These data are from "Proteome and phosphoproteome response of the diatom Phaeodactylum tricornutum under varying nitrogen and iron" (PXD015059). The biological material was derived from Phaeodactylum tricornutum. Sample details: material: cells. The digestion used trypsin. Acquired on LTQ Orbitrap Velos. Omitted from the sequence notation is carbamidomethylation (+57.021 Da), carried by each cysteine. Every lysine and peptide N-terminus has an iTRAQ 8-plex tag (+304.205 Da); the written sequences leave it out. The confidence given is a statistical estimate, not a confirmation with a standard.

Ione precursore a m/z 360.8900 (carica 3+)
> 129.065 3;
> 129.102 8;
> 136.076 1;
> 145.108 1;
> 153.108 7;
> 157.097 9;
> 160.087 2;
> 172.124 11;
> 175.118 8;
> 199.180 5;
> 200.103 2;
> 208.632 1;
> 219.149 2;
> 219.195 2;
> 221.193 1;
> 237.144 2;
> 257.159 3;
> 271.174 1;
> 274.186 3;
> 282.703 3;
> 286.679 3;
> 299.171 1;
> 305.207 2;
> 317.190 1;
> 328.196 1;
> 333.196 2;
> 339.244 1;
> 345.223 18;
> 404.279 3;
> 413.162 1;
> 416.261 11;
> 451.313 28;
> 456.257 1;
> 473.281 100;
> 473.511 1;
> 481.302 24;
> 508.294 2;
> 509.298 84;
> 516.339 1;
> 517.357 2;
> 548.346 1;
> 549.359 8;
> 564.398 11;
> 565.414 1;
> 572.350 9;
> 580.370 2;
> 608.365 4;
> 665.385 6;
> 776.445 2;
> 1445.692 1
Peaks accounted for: {"129.065": "internal-GA", "129.102": "internal-VG-CO", "157.097": "internal-VG", "175.118": "y1", "200.103": "internal-GAA", "208.632": "y4²⁺", "237.144": "y5²⁺", "257.159": "y2-NH3", "274.186": "y2", "286.679": "y6²⁺", "299.171": "internal-VGAA", "328.196": "y3-NH3", "345.223": "y3", "416.261": "y4", "456.257": "y5-NH3", "473.281": "y5", "481.302": "a2", "509.298": "b2", "572.350": "y6", "580.370": "a3", "608.365": "b3", "665.385": "b4"}
First choice: GFVGAAVR (highly likely, 90%)
Modified residues: only the fixed ones; Calculated monoisotopic mass: 1079.6394 Da; Precursor mass error: +8.1 ppm; Bonds covered: 6 of 7; Organism: Phaeodactylum tricornutum